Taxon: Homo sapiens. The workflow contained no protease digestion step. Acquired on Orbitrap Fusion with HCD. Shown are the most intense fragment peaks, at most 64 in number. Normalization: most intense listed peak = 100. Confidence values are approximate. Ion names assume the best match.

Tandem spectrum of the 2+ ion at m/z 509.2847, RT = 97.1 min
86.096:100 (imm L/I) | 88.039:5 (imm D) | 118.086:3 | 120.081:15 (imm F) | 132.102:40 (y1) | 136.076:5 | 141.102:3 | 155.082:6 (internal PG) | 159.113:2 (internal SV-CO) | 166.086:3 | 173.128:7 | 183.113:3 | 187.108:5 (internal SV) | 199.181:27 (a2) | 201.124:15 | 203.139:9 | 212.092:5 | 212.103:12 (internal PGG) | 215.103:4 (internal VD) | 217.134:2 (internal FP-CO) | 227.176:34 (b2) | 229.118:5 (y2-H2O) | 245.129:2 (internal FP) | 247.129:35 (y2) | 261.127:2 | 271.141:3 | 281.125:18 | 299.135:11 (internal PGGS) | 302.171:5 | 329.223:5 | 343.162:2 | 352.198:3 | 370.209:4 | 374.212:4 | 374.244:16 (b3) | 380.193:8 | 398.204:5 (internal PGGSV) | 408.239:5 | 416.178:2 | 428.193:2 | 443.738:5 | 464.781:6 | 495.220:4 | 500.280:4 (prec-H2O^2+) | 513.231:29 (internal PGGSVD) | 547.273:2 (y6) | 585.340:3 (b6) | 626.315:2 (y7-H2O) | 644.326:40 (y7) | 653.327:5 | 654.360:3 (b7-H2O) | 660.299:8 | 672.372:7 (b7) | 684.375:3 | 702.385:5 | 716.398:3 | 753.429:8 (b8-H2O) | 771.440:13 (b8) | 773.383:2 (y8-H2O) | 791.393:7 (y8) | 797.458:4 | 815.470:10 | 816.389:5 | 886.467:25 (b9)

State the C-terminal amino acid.
Leucine or isoleucine (L/I)

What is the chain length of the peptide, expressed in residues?
Residue count: 10.

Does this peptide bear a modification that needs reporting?
Negative.

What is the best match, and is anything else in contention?
ILFPGGSVDL
Confidence: very high

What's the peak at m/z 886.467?
What appears at m/z 886.467 is b9, namely the first 9 residues (ILFPGGSVD), charge 1+.

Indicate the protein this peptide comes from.
Gamma-glutamyl hydrolase (GGH, Q92820), residues 93 to 102.

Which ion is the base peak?
At m/z 86.096: imm L/I, corresponding to the immonium ion of leucine or isoleucine.